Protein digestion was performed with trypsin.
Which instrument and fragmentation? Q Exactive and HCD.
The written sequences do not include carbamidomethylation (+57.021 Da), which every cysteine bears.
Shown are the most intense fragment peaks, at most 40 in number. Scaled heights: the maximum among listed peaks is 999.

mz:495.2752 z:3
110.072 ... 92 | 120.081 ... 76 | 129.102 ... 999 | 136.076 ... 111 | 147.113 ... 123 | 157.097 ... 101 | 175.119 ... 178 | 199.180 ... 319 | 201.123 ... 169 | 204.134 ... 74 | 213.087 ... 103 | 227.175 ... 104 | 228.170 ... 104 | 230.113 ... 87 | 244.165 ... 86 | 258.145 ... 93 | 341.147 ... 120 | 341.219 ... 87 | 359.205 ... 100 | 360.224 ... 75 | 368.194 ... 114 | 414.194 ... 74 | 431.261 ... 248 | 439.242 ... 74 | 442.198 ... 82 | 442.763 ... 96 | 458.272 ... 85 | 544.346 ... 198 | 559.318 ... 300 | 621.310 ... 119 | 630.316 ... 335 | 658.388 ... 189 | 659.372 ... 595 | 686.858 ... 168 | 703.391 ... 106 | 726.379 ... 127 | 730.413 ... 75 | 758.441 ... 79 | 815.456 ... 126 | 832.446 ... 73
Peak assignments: 147.113 is y1; 360.224 is y3; 431.261 is y4; 544.346 is y5; 659.372 is y6; 758.441 is y7; 815.456 is y8; 228.170 is b2; 726.379 is b7; 129.102 is y1-H2O; 258.145 is internal-TGV; 341.147 is internal-PDQ
Shortlist: {"VKPDQTGVDLANVK": 0.99}
Mods: none; Molecular formula: C64H110N18O22; Theoretical neutral mass: 1482.8042 Da; Error: -0.3 ppm; Explained intensity: 45%; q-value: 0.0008; Residues whose order the peaks leave open: V1-K2, P3-T6, N12-V13
Probable second peptide in the scan: LLEDDNKVTVSPR, 3+, precursor 495.94. Ions: 175.119 is y1; 227.175 is b2; 359.205 is y3; 458.272 is y4; 559.318 is y5; 658.388 is y6